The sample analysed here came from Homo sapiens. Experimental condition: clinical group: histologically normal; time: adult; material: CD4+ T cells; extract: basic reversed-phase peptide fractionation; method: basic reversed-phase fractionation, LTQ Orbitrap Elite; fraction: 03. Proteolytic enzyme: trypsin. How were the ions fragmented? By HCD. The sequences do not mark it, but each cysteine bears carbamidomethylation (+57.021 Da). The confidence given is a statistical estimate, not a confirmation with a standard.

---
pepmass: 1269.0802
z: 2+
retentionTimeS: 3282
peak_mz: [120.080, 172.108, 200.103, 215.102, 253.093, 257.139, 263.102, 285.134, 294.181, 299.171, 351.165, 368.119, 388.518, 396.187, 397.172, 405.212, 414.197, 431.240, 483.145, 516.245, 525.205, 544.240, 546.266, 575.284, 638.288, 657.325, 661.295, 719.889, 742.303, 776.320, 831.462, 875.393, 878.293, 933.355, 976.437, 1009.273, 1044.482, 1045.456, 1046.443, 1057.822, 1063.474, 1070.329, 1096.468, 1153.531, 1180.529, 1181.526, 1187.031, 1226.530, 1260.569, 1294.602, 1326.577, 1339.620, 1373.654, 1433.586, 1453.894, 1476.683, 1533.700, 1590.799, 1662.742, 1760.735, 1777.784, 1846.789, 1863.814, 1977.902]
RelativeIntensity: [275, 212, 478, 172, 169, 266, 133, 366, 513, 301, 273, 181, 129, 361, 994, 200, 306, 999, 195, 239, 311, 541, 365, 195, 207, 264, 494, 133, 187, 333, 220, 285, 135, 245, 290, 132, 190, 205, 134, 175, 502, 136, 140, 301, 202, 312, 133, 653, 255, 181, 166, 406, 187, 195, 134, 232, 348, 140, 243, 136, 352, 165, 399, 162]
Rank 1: QAVDFLSNEGHIYSTVDDDHFK
Chance of being right: 99%
Mods: none | Formula: C112H161N29O39 | Calculated mass: 2536.1506 Da | Matched intensity: 72% | Taxon: Homo sapiens | Observed mass: 2536.146 Da | Order not fixed by the main ion series: Q1-A2, F5-L6, S7-N8, F21-K22
Peak identities: y2 at 294.181, y3 at 431.240, y4 at 546.266, y5 at 661.295, y6 at 776.320, y7 at 875.393, y8 at 976.437, y9 at 1063.474, y10 at 1226.530, y11 at 1339.620, y12 at 1476.683, y13 at 1533.700, y14 at 1662.742, y16 at 1863.814, b2 at 200.103, b3 at 299.171, b4 at 414.197, y9-H2O at 1045.456, y9-NH3 at 1046.443, y16-NH3 at 1846.789, b4-H2O at 396.187, b4-NH3 at 397.172, b5-NH3 at 544.240, b6-NH3 at 657.325, b11-H2O at 1180.529, b11-NH3 at 1181.526, b12-NH3 at 1294.602, b21-H2O^2 at 1187.031, a2 at 172.108, p-NH3^2 at 1260.569, internal VD at 215.102, internal DH at 253.093, internal HF-CO at 257.139, internal DF at 263.102, internal HF at 285.134, internal DDH at 368.119, internal DDDH at 483.145, imm(F) at 120.080